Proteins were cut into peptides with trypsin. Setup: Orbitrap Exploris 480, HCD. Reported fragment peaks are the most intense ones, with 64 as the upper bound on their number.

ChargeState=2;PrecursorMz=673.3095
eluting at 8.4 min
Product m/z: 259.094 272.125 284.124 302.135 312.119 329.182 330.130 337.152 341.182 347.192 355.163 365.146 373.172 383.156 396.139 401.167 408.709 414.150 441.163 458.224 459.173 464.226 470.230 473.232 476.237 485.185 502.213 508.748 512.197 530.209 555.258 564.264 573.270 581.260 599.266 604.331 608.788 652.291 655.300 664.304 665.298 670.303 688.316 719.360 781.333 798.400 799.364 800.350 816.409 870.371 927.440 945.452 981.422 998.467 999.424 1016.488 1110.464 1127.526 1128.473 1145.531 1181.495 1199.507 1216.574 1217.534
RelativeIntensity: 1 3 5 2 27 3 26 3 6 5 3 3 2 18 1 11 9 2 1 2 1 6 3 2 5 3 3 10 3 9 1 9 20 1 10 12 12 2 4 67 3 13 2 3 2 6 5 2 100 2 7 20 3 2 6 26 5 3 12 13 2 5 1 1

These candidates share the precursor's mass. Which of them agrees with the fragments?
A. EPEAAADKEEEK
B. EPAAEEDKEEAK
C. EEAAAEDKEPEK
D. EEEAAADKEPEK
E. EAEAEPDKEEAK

EAEAEPDKEEAK, listed as E.

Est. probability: 0.99
Ion assignments: 816.41 is y7, 664.30 is precursor-H2O²⁺, 312.12 is b3-H2O, 1016.49 is y9, 330.13 is b3, 945.45 is y8, 573.27 is y10²⁺, 383.16 is b4-H2O, 1145.53 is y10, 670.30 is PDKEEA internal, 604.33 is y5, 608.79 is y11²⁺, 1128.47 is b10, 401.17 is b4, 508.75 is y9²⁺, 599.27 is PDKEE internal, 564.26 is y10-H2O²⁺, 530.21 is b5, 408.71 is y7²⁺, 927.44 is y8-H2O, 798.40 is y7-H2O, 341.18 is PDK internal, 464.23 is y8-H2O²⁺, 999.42 is b9, 476.24 is y4, 1199.51 is b11, 1110.46 is b10-H2O, 347.19 is y3, 272.13 is AEA internal, 512.20 is b5-H2O, 329.18 is y3-H2O, 1127.53 is y10-H2O, 502.21 is a5, 719.36 is y6, 981.42 is b9-H2O, 302.14 is a3, 373.17 is a4, 473.23 is y8²⁺, 1181.50 is b11-H2O, 458.22 is y4-H2O, 1216.57 is y11, 259.09 is EE internal